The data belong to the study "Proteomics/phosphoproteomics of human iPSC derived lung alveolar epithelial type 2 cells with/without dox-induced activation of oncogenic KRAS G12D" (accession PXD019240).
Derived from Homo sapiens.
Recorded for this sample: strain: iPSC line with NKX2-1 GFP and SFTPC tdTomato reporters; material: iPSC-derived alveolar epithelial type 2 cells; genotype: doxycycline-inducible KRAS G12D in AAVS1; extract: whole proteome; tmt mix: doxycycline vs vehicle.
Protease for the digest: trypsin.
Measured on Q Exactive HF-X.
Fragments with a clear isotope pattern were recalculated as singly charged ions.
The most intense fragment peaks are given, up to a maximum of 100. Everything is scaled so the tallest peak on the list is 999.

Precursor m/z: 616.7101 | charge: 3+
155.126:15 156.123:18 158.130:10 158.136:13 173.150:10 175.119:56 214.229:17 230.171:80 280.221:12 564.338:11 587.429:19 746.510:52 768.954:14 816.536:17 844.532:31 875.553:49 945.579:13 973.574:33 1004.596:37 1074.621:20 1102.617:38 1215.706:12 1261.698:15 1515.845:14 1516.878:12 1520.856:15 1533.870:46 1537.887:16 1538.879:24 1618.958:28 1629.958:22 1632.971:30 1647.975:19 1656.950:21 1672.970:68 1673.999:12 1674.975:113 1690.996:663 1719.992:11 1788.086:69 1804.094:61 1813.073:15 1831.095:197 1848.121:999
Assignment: (+229.16)-K(+229.16)QEEELTK(+229.16)R
Conf.: 0.90
Molecular formula: C72[13C]12H145N18[15N]3O24
Error: -0.0 ppm
Backbone bonds with an ion: 6 of 8
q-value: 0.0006
Species: Homo sapiens
Order not fixed by the main ion series: Q2-E3, T7-K8
Fragment ions: 1848.121 precursor | 230.171 tag ion | 175.119 y1 | 746.510 y4 | 875.553 y5 | 1102.617 b5 | 1004.596 y6 | 973.574 b4 | 844.532 b3 | 1074.621 a5 | 587.429 b1 | 816.536 a3 | 1261.698 y8 | 945.579 a4 | 1673.999 b8 | 1215.706 b6